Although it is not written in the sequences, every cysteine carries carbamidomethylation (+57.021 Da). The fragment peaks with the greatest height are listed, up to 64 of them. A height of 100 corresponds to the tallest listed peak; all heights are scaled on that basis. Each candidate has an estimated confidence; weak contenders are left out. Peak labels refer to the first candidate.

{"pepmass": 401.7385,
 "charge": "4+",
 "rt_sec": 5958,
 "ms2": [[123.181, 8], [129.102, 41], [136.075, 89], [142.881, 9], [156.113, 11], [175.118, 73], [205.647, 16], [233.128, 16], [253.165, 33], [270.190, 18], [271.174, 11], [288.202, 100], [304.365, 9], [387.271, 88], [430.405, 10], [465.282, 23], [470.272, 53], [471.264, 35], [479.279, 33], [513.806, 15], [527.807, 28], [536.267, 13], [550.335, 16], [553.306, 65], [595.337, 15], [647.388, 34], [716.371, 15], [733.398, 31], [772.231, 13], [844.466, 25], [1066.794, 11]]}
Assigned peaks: 175.118 (y1); 288.202 (y2); 387.271 (y3); 550.335 (y4); 647.388 (y5); 270.190 (b2); 553.306 (b5); 716.371 (b6); 844.466 (b7); 479.279 (b8^2); 527.807 (b9^2); 271.174 (y2-NH3); 253.165 (b2-NH3); 470.272 (b8-H2O^2); 136.075 (immonium Y)
Best hit: LRPADYKIPYVLR
Probability: 99%
Modified residues: none | Formula: C76H122N20O18 | Calculated monoisotopic mass: 1602.9246 Da | Share of listed intensity explained: 71% | Bond coverage: 9 of 12 | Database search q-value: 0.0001

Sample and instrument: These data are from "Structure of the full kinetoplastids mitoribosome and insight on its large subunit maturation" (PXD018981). Species in the dataset: Leishmania tarentolae and Trypanosoma cruzi cruzi. The proteins were cleaved with trypsin. Acquisition instrument: Q Exactive.